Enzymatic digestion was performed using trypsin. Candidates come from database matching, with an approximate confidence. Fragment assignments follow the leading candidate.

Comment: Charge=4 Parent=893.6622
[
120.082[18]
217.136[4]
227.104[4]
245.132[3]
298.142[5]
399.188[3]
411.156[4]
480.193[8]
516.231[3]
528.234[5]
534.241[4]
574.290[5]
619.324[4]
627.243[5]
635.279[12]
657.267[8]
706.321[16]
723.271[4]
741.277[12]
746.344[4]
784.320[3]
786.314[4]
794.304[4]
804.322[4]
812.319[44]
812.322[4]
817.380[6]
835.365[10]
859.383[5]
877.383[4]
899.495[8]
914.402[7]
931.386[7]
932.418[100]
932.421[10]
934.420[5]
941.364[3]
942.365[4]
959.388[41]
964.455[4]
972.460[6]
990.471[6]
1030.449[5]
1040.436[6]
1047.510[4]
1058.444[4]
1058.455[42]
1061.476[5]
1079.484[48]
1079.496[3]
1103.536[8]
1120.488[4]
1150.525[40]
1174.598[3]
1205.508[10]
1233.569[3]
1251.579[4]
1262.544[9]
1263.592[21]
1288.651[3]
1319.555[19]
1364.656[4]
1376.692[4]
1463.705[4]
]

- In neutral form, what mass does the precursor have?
  The calculation (m/z − 1.00728) × 4 returns 3570.620 Da.

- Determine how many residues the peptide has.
  Residue count: 33.

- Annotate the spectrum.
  [(1079.484, "y9"), (812.319, "b8"), (1058.455, "b10"), (959.388, "b9"), (1150.525, "y10"), (1263.592, "y11"), (1319.555, "b13"), (120.082, "imm(F)"), (706.321, "y6"), (635.279, "y5"), (741.277, "b7"), (932.421, "y8"), (835.365, "y7"), (1205.508, "b11"), (1262.544, "b12"), (480.193, "b9++"), (657.267, "int(PEATEE)"), (931.386, "a9"), (914.402, "y8-H2O"), (1040.436, "b10-H2O"), (1061.476, "y9-H2O"), (1030.449, "a10"), (627.243, "b6"), (942.365, "b9-NH3"), (1376.692, "y12"), (534.241, "y4"), (723.271, "b7-H2O"), (794.304, "b8-H2O"), (1463.705, "y13"), (411.156, "b4"), (227.104, "int(PE)"), (784.320, "a8"), (516.231, "y4-H2O"), (399.188, "int(PEAT)"), (941.364, "b9-H2O")]

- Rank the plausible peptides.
  ADHSSENAFVFGGPFLTDESSLLAFPEATEEEK 99%